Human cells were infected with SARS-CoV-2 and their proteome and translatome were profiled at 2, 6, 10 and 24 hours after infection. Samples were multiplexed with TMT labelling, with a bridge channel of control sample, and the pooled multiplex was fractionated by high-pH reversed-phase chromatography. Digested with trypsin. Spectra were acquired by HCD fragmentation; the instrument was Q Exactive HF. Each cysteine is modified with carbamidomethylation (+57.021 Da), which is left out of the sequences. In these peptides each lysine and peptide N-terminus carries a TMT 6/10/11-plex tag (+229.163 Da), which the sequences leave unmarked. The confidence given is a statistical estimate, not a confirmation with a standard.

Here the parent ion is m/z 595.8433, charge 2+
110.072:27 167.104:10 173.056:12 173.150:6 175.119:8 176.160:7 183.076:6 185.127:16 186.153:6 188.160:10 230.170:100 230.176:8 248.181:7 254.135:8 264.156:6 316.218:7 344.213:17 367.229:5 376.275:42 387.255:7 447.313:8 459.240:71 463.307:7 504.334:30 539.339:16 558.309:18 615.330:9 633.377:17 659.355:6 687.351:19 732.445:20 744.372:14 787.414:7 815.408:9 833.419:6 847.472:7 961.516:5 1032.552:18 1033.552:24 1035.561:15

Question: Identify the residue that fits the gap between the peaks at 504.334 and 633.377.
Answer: For a gap of 129.043, the match is glutamate (E), with residue mass 129.043.

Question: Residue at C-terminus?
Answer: It is lysine (K).

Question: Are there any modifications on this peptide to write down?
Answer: Nope.

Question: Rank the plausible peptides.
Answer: NDVEGAK (confidence 99%)

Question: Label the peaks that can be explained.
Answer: intact tag = 230.170 | b2 = 459.240 | y1 = 376.275 | y3 = 504.334 | y5 = 732.445 | b4 = 687.351 | b3 = 558.309 | y4 = 633.377 | b1 = 344.213 | b5 = 744.372 | b6 = 815.408 | y2 = 447.313 | a1 = 316.218 | y6 = 847.472 | a6 = 787.414 | a4 = 659.355